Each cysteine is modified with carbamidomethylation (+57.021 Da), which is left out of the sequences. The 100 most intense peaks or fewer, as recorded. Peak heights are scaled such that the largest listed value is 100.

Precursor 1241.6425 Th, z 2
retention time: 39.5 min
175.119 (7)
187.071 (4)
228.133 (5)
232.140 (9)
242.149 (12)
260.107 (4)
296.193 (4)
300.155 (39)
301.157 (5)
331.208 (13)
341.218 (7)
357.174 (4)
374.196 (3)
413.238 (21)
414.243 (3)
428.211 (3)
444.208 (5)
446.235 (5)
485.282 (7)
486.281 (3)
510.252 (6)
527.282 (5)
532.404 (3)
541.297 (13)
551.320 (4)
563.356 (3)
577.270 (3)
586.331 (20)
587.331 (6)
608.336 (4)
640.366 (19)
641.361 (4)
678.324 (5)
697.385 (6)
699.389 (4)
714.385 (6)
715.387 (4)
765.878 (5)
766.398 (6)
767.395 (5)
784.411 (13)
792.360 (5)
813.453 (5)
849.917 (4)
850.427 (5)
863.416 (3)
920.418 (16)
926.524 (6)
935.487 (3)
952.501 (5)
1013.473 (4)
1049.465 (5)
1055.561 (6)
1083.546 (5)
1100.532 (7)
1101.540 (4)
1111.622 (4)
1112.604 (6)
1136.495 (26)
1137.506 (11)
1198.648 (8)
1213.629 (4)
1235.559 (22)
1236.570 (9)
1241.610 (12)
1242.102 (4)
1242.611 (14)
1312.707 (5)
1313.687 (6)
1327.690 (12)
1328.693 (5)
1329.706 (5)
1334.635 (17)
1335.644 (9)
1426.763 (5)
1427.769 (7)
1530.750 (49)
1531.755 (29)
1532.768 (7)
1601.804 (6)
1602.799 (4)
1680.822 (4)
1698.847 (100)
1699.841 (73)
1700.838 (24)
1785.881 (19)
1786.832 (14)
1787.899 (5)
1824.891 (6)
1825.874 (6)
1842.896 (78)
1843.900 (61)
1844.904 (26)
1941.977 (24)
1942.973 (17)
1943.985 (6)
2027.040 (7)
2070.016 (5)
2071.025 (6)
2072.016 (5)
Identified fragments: y1 at 175.12, y2 at 232.14, y3 at 331.21, y4 at 446.24, y5 at 577.27, y6 at 678.32, y7 at 792.36, y8 at 863.42, y9 at 920.42, y10 at 1049.47, y11 at 1136.50, y12 at 1235.56, y13 at 1334.64, y15 at 1530.75, y15^2+ at 765.88, y16 at 1601.80, y17 at 1698.85, y17^2+ at 849.92, y18 at 1785.88, y19 at 1842.90, y20 at 1941.98, y21 at 2070.02, b2 at 187.07, b3 at 300.16, b4 at 413.24, b5 at 541.30, b6 at 640.37, b7 at 697.39, b8 at 784.41, b10 at 952.50, y17-H2O at 1680.82, y19-H2O at 1824.89, y22-NH3^2+ at 1083.55, b8-H2O at 766.40, b10-NH3 at 935.49, b19-NH3 at 1787.90, int QV at 228.13, int LQ at 242.15, int LQV at 341.22, int PAPVVV at 563.36, b3 isotope at 301.16, b4 isotope at 414.24, b8-H2O isotope at 767.40, y11 isotope at 1137.51, y12 isotope at 1236.57, y13 isotope at 1335.64, y15 isotope at 1531.76, y15 2nd isotope at 1532.77, y16 isotope at 1602.80, y17 isotope at 1699.84, y17 2nd isotope at 1700.84, y19 isotope at 1843.90, y19 2nd isotope at 1844.90, y20 isotope at 1942.97, y20 2nd isotope at 1943.99, y21 isotope at 2071.03, y21 2nd isotope at 2072.02
Ranked matches:
1) DAILQVGSPAPVVVSEGANTMDVGR (good)
PTMs: none; Formula: C105H176N30O37S; Calculated mass: 2481.2533 Da; Precursor mass error: +6.9 ppm; Explained intensity: 78%; Stretches of unproven order: D1-A2, P11-V12

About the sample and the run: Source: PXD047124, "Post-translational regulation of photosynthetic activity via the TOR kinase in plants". The biological source of the sample is Nicotiana benthamiana. The sample: material: leaf; treatment: AZD-8055 (TOR inhibitor); dose: 10 µM. The protein sample was treated with trypsin for digestion. Spectra were recorded on Q Exactive using HCD fragmentation.